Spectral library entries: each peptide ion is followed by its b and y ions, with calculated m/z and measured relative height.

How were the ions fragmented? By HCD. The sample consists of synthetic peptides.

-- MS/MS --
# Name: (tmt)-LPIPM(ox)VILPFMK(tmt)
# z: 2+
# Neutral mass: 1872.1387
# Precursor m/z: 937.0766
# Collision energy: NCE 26
m/z;Abundance;Ion
343.254;1.00;b1
376.276;0.10;y1
440.307;0.06;b2
507.316;0.07;y2
553.391;0.71;b3
660.885;0.52;y9²⁺
751.437;0.45;y4
765.953;0.47;y11²⁺
864.521;0.14;y5
977.606;0.07;y6
1009.632;0.07;b7
1076.674;0.05;y7
1122.716;0.15;b8
1320.762;0.62;y9
1530.899;0.59;y11

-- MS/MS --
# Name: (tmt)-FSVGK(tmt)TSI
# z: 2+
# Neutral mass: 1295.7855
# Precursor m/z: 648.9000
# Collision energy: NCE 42
m/z;Abundance;Ion
132.102;0.02;y1
219.134;0.02;y2
377.239;0.85;b1
464.271;1.00;b2
489.313;0.21;b5²⁺
539.837;0.16;b6²⁺
563.339;0.45;b3
583.353;0.15;b7²⁺
620.361;0.30;b4
677.440;0.16;y4
734.461;0.57;y5
833.529;0.26;y6
920.561;0.51;y7

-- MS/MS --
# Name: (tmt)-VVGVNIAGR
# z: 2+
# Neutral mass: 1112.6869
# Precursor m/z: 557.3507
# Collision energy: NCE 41
m/z;Abundance;Ion
175.119;0.46;y1
232.140;0.10;y2
303.178;0.10;y3
329.239;0.55;b1
416.262;0.07;y4
428.307;0.26;b2
485.328;0.51;b3
530.305;0.08;y5
584.397;0.48;b4
629.373;0.06;y6
686.394;0.30;y7
698.440;1.00;b5
785.463;0.53;y8
811.524;0.14;b6
882.561;0.07;b7

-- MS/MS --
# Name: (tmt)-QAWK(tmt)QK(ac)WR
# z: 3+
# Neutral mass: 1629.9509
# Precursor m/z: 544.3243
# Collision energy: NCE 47
m/z;Abundance;Ion
175.119;1.00;y1
358.229;0.80;b1
361.198;0.15;y2
429.266;0.57;b2
486.805;0.38;b4²⁺
508.814;0.07;y5²⁺
531.304;0.17;y3
550.834;0.24;b5²⁺
615.345;0.22;b3
635.887;0.05;b6²⁺
637.372;0.15;y7²⁺
659.362;0.22;y4
728.927;0.06;b7²⁺
1273.737;0.07;y7

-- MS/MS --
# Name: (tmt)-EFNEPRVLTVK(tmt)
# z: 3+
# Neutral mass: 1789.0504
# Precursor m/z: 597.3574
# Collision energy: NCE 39
m/z;Abundance;Ion
359.213;0.16;b1
376.276;0.22;y1
472.826;0.01;y6²⁺
475.344;0.11;y2
501.764;0.07;b6²⁺
506.281;0.07;b2
521.353;1.00;y7²⁺
576.392;0.17;y3
620.324;0.20;b3
642.896;0.01;y9²⁺
658.364;0.01;b9²⁺
689.476;0.11;y4
716.430;0.04;y10²⁺
749.367;0.37;b4
788.544;0.06;y5

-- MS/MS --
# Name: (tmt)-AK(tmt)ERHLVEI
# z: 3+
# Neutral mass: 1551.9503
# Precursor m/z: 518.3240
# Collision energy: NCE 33
m/z;Abundance;Ion
132.102;0.29;y1
261.145;0.10;y2
301.207;0.14;b1
394.258;0.29;b3²⁺
472.308;0.48;b4²⁺
540.838;0.14;b5²⁺
597.380;0.57;b6²⁺
610.356;0.14;y5
626.882;0.14;y8²⁺
646.914;0.90;b7²⁺
711.435;1.00;b8²⁺
766.457;0.19;y6

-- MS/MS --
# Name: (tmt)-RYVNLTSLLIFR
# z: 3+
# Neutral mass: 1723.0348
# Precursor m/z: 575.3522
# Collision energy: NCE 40
m/z;Abundance;Ion
175.119;0.91;y1
193.639;0.17;b1²⁺
275.171;0.07;b2²⁺
322.187;0.18;y2
331.223;0.03;y5²⁺
381.727;0.41;b4²⁺
386.271;0.09;b1
435.271;0.25;y3
438.269;0.14;b5²⁺
488.793;0.17;b6²⁺
532.309;1.00;b7²⁺
548.355;0.43;y4
588.361;0.04;y10²⁺
588.851;0.43;b8²⁺
645.393;0.16;b9²⁺
648.403;0.06;b3
661.440;0.26;y5
748.472;0.66;y6
762.446;0.24;b4
775.469;0.05;b11²⁺
849.519;0.47;y7
875.530;0.05;b5
962.603;0.15;y8
1063.610;0.08;b7
1076.646;0.10;y9
1176.694;0.10;b8
1289.778;0.06;b9